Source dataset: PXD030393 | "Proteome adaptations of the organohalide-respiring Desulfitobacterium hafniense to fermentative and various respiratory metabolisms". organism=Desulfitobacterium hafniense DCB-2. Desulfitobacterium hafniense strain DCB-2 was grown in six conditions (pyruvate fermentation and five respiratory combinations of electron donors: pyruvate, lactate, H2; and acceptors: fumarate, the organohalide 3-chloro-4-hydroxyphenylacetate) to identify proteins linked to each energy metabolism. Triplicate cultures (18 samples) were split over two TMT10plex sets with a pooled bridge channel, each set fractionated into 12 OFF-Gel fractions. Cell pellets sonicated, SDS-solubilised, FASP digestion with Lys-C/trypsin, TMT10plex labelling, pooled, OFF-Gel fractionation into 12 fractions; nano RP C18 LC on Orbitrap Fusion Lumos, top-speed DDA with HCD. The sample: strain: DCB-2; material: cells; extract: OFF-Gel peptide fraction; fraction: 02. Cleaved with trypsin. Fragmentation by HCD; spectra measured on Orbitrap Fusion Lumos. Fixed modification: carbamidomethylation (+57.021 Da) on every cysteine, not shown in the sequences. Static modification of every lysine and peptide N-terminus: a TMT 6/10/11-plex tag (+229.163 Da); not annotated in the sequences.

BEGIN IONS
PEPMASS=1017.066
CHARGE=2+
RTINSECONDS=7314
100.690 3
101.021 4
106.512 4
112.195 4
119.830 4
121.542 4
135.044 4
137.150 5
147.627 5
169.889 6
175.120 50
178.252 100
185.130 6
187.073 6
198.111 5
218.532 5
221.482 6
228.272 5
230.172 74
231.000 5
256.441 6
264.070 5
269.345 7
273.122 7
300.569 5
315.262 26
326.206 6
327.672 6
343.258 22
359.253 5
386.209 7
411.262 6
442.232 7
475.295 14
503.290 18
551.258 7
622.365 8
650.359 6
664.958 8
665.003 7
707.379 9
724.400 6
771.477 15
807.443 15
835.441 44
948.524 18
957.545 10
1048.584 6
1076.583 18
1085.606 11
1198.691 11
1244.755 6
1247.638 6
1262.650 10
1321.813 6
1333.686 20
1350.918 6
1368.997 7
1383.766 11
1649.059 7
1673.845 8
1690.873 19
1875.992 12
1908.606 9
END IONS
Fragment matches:
- 175.12: y1+ +R
- 771.48: y7+
- 957.55: y9+ +GE
- 1085.61: y10+ +Q
- 1198.69: y11+ +L
- 1383.77: y13+ +GQ
- 1690.87: y15+ +CF
- 343.26: b1+ +I
- 503.29: b2+ +C
- 650.36: b3+ +F
- 707.38: b4+ +G
- 835.44: b5+ +Q
- 948.52: b6+ +L
- 1076.58: b7+ +Q
- 1262.65: b9+ +GE
- 1333.69: b10+ +A
- 273.12: y2-NH3+
- 386.21: y3-NH3+
- 1673.85: y15-NH3+
- 315.26: a1+
- 475.30: a2+
- 622.37: a3+
- 807.44: a5+
- 1048.58: a7+
- 185.13: int(AI)
- 187.07: int(GE)
- 230.17: tag ion
Proposed peptide: ICFGQLQGEAIALLDR - 0.99
PTMs: only the fixed ones; Monoisotopic mass: 2032.0978 Da; Intensity explained: 60%; Bond coverage: 10 of 15; Protein: 5-carboxymethyl-2-hydroxymuconate Delta-isomerase (Dhaf_3056, B8G018); Organism: Desulfitobacterium hafniense